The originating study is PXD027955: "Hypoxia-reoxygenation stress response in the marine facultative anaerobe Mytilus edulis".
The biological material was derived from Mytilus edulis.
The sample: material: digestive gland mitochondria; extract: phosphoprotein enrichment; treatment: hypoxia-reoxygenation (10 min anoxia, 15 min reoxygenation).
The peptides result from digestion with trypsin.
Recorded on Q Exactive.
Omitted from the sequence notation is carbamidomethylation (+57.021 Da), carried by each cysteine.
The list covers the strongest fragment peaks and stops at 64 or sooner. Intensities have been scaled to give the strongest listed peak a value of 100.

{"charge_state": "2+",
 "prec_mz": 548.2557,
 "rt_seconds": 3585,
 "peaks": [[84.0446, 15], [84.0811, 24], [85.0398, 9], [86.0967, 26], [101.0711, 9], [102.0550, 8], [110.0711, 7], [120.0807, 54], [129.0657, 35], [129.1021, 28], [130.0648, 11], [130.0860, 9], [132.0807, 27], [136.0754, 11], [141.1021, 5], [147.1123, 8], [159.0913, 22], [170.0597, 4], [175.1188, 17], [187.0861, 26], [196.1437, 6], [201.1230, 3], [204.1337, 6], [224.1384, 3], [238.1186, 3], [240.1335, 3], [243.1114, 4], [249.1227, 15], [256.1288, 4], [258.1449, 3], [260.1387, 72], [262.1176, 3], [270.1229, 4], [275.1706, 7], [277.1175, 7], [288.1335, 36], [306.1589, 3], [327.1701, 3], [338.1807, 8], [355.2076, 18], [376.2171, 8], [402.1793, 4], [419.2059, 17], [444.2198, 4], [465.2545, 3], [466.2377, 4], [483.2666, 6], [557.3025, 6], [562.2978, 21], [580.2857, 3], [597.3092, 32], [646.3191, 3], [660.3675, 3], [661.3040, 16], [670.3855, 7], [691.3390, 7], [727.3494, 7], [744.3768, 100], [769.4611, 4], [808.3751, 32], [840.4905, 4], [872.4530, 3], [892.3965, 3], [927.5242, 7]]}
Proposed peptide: TWFNQPM[+15.9949]R
Confidence: 95%
Monoisotopic mass: 1094.4967 Da | Precursor error: +0.1 ppm | Backbone bonds with an ion: 4 of 7 | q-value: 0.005 | Measured neutral mass: 1094.497 Da
Peak assignments: 84.0446: imm Q-NH3 | 101.0711: imm Q | 120.0807: imm F | 159.0913: imm W | 175.1188: y1 | 260.1387: a2 | 270.1229: b2-H2O | 288.1335: b2 | 355.2076: y3-CH4SO | 402.1793: y3-NH3 | 419.2059: y3 | 483.2666: y4-CH4SO | 597.3092: y5-CH4SO | 661.3040: y5 | 744.3768: y6-CH4SO | 808.3751: y6